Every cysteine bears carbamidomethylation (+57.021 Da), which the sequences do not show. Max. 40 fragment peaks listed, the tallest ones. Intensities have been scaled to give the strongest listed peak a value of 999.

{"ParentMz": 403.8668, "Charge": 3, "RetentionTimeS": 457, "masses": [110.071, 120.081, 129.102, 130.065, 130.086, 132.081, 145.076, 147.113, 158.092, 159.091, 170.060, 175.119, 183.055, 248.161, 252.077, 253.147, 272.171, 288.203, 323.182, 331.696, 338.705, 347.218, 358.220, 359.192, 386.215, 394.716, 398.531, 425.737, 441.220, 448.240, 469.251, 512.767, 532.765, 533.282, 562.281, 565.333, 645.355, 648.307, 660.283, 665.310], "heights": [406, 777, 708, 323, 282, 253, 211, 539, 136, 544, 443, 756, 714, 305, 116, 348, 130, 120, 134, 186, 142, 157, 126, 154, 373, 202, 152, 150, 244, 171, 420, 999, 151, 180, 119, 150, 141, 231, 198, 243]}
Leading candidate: ARGTFDNAETK
Posterior probability: 99%
Other possibilities: none in contention
Modifications: none | Calculated monoisotopic mass: 1208.5786 Da | Error: +0.0 ppm | Matched intensity: 34% | Bonds covered: 6 of 10 | Protein: Cytoplasmic dynein 1 heavy chain 1 (DYNC1H1, Q14204) | Organism: Homo sapiens | Observed mass: 1208.579 Da
Identified fragments: 120.081 is imm(F) | 129.102 is y(1)-H2O | 130.086 is y(1)-NH3 | 147.113 is y(1) | 248.161 is y(2) | 358.220 is a(4) | 359.192 is y(3)-H2O | 386.215 is b(4) | 448.240 is y(4) | 533.282 is b(5) | 562.281 is y(5) | 648.307 is b(6) | 660.283 is y(6)-NH3

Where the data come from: The sample originates from Homo sapiens. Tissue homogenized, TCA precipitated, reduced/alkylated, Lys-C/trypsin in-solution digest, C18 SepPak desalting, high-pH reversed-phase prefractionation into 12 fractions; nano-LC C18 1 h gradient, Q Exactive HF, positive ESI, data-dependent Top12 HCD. Conditions of this sample: material: right atrium biopsy; clinical group: mitral valve regurgitation; fraction: 9. Proteolytic enzyme: trypsin. Fragmentation by HCD.